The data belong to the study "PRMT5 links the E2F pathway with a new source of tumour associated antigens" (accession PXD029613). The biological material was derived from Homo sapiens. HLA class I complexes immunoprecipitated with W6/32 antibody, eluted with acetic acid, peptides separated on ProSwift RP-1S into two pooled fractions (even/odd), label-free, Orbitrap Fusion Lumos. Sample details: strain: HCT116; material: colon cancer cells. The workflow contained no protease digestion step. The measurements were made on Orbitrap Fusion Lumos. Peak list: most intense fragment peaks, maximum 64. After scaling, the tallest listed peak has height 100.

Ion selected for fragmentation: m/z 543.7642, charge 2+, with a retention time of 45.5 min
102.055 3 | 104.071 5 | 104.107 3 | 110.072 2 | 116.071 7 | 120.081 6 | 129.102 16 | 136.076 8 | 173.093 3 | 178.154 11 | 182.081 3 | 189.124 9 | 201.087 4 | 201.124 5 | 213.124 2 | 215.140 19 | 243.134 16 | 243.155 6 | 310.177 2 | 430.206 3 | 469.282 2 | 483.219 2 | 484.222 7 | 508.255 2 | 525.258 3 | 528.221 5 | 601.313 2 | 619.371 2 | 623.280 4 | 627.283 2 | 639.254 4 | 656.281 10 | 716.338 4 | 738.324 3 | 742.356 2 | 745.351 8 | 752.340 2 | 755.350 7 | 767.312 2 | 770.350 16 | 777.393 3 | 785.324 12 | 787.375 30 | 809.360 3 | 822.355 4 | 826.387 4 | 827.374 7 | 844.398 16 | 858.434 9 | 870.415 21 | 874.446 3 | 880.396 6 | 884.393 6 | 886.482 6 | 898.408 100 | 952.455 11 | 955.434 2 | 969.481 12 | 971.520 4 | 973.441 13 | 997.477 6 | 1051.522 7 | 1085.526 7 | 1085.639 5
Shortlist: {"LEQDHFQVA": "firm"}
Precursor error: -0.3 ppm
Backbone bonds with an ion: 8 of 8
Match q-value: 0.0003
Protein: Centrosomal protein of 295 kDa (CEP295, Q9C0D2)
Observed mass: 1085.514 Da
Order not shown by the fragments: none
What each peak is: [(102.055, "imm E"), (110.072, "imm H"), (120.081, "imm F"), (189.124, "y2"), (215.140, "a2"), (243.134, "b2"), (528.221, "internal QDHF"), (601.313, "y5"), (623.280, "b5"), (716.338, "y6"), (742.356, "a6"), (752.340, "b6-H2O"), (770.350, "b6"), (826.387, "y7-H2O"), (827.374, "y7-NH3"), (844.398, "y7"), (870.415, "a7"), (880.396, "b7-H2O"), (898.408, "b7"), (955.434, "y8-H2O"), (969.481, "a8"), (973.441, "y8"), (997.477, "b8")]